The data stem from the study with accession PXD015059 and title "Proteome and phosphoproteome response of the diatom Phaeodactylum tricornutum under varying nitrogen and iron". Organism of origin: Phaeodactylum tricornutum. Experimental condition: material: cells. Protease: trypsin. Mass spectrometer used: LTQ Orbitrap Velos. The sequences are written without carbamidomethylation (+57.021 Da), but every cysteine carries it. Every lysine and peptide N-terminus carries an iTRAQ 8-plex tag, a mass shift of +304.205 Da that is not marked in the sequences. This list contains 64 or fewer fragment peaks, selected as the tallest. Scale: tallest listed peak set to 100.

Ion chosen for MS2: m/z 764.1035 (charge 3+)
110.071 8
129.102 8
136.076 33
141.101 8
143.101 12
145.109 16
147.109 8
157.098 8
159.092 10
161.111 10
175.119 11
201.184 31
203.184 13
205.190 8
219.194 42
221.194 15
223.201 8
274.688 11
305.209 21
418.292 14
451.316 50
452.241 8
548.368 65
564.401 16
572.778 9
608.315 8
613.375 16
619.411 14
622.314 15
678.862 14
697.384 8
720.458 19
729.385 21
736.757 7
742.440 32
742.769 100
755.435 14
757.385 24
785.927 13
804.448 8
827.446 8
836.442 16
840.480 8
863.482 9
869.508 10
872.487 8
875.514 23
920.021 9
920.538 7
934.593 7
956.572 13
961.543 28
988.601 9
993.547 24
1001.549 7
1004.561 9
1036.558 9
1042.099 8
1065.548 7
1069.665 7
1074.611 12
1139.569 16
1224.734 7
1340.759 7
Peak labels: none
Potential peptides: none found